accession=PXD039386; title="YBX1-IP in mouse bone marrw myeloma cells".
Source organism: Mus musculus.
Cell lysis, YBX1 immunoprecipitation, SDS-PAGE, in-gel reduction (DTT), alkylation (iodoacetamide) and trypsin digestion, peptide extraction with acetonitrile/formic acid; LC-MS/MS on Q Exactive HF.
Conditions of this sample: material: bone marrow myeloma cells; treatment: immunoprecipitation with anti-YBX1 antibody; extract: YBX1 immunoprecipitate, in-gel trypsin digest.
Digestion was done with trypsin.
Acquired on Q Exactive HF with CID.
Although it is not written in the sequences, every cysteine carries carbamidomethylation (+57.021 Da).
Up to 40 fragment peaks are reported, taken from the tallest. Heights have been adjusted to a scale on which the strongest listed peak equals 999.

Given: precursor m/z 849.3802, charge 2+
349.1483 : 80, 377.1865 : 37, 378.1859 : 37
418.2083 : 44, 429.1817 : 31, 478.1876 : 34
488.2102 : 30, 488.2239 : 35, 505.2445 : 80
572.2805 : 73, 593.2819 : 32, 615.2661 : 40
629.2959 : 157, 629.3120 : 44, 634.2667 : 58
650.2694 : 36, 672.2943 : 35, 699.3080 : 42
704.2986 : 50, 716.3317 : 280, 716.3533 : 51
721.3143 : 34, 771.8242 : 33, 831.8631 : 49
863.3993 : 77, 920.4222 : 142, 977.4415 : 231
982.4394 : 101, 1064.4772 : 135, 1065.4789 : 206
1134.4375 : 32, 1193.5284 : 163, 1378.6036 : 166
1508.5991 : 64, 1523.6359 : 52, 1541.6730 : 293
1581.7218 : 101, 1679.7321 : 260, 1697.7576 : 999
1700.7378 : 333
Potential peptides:
  GVYGQESGGFSGPGENR | firm
Mods: none
Formula: C71H104N22O27
Error: +1.0 ppm
Matched intensity: 67%
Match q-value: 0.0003
Species: Mus musculus
Specificity: one end was not made by the enzyme
Residues the ladder does not order: G1-V2, P13-G14, E15-N16
Peak assignments:
b4	377.1865
y3	418.2083
b5-NH3	488.2102
b5	505.2445
y5	572.2805
y6	629.2959
y7-NH3	699.3080
b7-NH3	704.2986
y7	716.3317
b7	721.3143
y8	863.3993
y9	920.4222
y10	977.4415
b10	982.4394
y11	1064.4772
y12	1193.5284
y14	1378.6036
b16	1523.6359
y15	1541.6730
p	1697.7576